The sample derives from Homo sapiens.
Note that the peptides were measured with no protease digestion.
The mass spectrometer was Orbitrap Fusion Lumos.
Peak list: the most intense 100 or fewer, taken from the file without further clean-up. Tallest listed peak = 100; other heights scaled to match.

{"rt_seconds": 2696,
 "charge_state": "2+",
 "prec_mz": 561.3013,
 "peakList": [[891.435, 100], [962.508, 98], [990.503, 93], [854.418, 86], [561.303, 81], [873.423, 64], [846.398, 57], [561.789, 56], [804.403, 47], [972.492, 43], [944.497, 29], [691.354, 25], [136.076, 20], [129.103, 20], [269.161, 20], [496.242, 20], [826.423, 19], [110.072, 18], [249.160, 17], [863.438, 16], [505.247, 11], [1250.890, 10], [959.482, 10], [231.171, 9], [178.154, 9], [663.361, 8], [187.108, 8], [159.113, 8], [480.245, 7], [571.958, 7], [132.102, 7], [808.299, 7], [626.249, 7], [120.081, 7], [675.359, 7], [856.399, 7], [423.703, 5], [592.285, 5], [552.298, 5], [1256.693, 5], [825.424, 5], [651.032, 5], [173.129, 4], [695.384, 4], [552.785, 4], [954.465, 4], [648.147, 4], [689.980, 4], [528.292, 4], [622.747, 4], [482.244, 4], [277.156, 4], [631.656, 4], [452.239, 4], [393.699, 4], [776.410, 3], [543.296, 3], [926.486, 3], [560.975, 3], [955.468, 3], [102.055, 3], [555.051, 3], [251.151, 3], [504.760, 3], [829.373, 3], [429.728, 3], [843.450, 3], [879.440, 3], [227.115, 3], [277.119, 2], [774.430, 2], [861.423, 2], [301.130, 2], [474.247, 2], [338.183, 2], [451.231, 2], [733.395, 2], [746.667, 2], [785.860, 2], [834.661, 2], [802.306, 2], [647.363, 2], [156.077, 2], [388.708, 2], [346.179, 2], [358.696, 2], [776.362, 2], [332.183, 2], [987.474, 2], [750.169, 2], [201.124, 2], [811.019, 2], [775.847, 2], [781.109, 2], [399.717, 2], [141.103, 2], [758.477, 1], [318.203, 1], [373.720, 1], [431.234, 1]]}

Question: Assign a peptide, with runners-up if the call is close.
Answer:
#1 KRNEFESVL (98%)

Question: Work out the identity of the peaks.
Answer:
immonium E 102.055
immonium F 120.081
y1 132.102
y2 231.171
y3 318.203
b5(2+) 338.183
b6-H2O(2+) 393.699
b4 528.292
precursor-H2O(2+) 552.298
precursor-NH3(2+) 552.785
precursor(2+) 561.303
a5 647.363
b5 675.359
a6 776.410
b6 804.403
a7 863.438
b7-H2O 873.423
b7 891.435
a8 962.508
b8-H2O 972.492
b8 990.503

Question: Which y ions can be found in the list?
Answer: y1, y2 and y3.

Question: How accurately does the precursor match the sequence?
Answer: The deviation from the calculated m/z of 561.3011 is +0.3 ppm.

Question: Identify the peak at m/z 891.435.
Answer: The m/z 891.435 peak is b7, meaning the first 7 residues (KRNEFES), charge 1+.

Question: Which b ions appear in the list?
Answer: b4, b5, b6, b7 and b8.